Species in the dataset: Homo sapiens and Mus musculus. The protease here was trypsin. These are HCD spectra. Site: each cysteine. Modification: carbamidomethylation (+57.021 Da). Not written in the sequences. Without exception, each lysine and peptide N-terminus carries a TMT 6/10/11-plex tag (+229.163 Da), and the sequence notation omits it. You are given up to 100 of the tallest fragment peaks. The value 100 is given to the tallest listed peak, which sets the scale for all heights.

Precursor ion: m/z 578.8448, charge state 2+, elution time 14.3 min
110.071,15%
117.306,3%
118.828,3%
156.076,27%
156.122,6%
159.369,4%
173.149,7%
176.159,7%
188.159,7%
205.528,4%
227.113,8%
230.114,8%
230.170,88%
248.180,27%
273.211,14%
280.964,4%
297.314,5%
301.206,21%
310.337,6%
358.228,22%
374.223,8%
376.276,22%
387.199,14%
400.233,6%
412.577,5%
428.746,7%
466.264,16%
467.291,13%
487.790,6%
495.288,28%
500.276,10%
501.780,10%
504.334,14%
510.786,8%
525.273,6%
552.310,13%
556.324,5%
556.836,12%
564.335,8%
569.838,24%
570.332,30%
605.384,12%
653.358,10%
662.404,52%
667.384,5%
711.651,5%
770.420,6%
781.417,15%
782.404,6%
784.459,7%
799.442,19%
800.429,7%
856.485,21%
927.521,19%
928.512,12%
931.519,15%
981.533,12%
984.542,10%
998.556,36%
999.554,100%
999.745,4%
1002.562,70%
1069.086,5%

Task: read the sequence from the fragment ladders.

Precursor m/z 578.8448, charge 2+, neutral mass 1155.675 Da.

The y ions, taken from the C-terminus, build up from water plus a proton (19.018):
y1 376.276: +357.258 = K(+229.16)
y2 504.334: +128.058 = Q
y3 605.384: +101.050 = T
y4 662.404: +57.020 = G
y6 856.485: +194.081 = a gap that may be G + H (this step gives no order)
The last y ion falls 300.20 short of MH+, which corresponds to A with the terminal +229.16

b ions in order from the N-terminus, measured from a proton (1.007):
b1 301.206: +300.199 = A with the terminal +229.16
b2 358.228: +57.022 = G
b3 495.288: +137.060 = H
b4 552.310: +57.022 = G
b5 653.358: +101.048 = T
b6 781.417: +128.059 = Q
Beyond the last b ion, up to the whole peptide (MH+, less water): 357.25 = K(+229.16)

Matched to AGHGTQK, 1155.677 Da calc.

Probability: 99%
Peak labels:
y(1) 376.276
y(2) 504.334
y(3) 605.384
y(4) 662.404
y(5)²⁺ 400.233
y(6) 856.485
y(6)²⁺ 428.746
b(1) 301.206
b(2) 358.228
b(3) 495.288
b(4) 552.310
b(5) 653.358
b(6) 781.417
a(1) 273.211
a(3) 467.291
precursor-H2O²⁺ 569.838
precursor-NH3²⁺ 570.332
imm. H 110.071
tag ion 230.170